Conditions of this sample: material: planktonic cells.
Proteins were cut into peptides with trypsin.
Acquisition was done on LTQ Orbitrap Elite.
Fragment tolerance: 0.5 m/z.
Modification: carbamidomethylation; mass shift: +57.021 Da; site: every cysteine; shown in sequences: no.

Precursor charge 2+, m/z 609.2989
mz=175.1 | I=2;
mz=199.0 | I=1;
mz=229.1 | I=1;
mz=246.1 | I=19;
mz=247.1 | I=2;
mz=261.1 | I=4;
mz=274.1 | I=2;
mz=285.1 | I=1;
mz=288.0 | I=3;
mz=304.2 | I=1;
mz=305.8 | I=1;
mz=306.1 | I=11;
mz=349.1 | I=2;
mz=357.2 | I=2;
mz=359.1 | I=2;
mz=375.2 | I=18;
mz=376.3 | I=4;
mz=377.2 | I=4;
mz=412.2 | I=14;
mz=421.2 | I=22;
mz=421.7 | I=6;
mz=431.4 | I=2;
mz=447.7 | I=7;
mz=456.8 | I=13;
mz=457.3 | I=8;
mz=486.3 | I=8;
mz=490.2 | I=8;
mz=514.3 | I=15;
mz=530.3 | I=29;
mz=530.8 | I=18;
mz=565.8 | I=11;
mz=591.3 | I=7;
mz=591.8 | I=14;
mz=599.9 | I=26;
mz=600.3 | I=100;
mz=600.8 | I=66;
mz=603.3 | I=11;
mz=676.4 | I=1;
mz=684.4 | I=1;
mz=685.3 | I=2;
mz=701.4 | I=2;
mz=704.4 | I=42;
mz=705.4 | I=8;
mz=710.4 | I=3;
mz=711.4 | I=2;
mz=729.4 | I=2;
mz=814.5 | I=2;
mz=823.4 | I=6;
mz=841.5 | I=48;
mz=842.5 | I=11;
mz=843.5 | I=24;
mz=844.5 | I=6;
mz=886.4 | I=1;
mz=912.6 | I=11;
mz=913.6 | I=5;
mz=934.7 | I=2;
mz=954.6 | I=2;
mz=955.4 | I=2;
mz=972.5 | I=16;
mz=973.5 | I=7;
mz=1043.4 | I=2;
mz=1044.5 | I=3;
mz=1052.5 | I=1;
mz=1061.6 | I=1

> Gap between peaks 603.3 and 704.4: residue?
Delta = 101.1; match: threonine (T) (residue mass 101.0).

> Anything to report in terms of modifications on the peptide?
No reportable modification.

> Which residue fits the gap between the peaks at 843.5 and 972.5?
Spacing 129.0 -> glutamate (E), residue mass 129.0.

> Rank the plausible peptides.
{"SAFAHTLDEAR": "almost certain"}

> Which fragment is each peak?
246.1 [y2]; 375.2 [y3]; 490.2 [y4]; 603.3 [y5]; 704.4 [y6]; 841.5 [y7]; 421.2 [y7++]; 912.6 [y8]; 456.8 [y8++]; 530.3 [y9++]; 565.8 [y10++]; 306.1 [b3]; 514.3 [b5]; 843.5 [b8]; 972.5 [b9]; 823.4 [y7-H2O]; 412.2 [y7-H2O++]; 447.7 [y8-H2O++]; 710.4 [b7-H2O]; 954.6 [b9-H2O]; 486.3 [a5]; 600.3 [p-H2O++]; 376.3 [y3 M+1]; 705.4 [y6 M+1]; 711.4 [b7-H2O M+1]; 842.5 [y7 M+1]; 844.5 [b8 M+1]; 913.6 [y8 M+1]; 955.4 [b9-H2O M+1]; 973.5 [b9 M+1]

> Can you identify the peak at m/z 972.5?
The identity of the m/z 972.5 peak is b9: the first 9 residues (SAFAHTLDE), charge 1+.

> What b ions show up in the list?
b3, b5, b8 and b9.